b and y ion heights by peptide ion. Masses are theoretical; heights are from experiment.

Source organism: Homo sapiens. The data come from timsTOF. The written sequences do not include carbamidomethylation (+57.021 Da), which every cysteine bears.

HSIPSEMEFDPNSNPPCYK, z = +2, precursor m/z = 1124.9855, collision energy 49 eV
338.182	475	b3
651.310	999	b6
664.312	724	y5
1058.461	450	b9
1076.483	412	y9
1173.488	262	b10
1585.659	912	b14

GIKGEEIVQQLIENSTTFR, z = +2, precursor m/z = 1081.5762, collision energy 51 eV
485.272	557	b5
524.283	367	y4
611.315	411	y5
614.314	398	b6
725.358	430	y6
826.467	999	b8
854.400	196	y7
954.525	506	b9
967.484	291	y8
1082.584	386	b10
1308.752	329	b12
1336.686	133	y11

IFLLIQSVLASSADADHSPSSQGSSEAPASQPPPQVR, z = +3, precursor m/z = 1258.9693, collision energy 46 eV
487.328	472	b4
600.412	416	b5
693.404	611	y6
815.503	296	b7
818.408	999	y16²⁺
908.495	426	y8
914.571	749	b8
1076.585	204	y10
1098.692	389	b10
1206.606	472	b24²⁺
1350.162	647	b27²⁺